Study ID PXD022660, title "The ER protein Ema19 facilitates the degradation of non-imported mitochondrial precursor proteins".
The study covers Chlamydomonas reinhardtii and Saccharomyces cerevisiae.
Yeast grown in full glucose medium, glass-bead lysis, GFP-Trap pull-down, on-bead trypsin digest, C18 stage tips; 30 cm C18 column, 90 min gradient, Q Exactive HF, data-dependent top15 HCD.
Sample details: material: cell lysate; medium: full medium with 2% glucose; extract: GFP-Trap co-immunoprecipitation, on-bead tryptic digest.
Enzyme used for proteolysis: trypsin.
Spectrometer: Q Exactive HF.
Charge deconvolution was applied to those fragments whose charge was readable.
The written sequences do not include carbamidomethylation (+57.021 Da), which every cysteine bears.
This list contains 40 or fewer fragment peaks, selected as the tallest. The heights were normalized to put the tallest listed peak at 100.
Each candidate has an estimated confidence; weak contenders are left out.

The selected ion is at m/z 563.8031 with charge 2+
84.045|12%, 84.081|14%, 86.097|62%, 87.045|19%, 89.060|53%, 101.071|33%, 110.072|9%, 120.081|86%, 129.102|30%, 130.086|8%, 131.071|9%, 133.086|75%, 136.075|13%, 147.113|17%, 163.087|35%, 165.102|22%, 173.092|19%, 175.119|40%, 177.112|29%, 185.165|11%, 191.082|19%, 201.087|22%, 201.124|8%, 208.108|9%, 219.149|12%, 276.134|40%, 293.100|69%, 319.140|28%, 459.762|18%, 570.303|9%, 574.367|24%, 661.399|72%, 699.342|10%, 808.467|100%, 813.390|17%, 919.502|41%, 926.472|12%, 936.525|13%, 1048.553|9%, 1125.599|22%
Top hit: [+43.0058]-FQFSSALKR
Confidence in the match: good, 85%
Mods: carbamylation on the N-terminus
Formula: C51H79N15O14
Monoisotopic mass: 1125.5931 Da
Precursor error: -1.3 ppm
Bond coverage: 5 of 8
Precursor neutral mass: 1125.592 Da
Fragment assignments: 175.119: y1, 574.367: y5, 661.399: y6, 808.467: y7, 936.525: y8, 191.082: b1, 319.140: b2, 919.502: y8-17, 459.762: y8-18^2+, 163.087: a1, 276.134: int(QF), 84.045: Q-17 immonium, 84.081: K-17 immonium, 86.097: L/I immonium, 101.071: Q immonium, 120.081: F immonium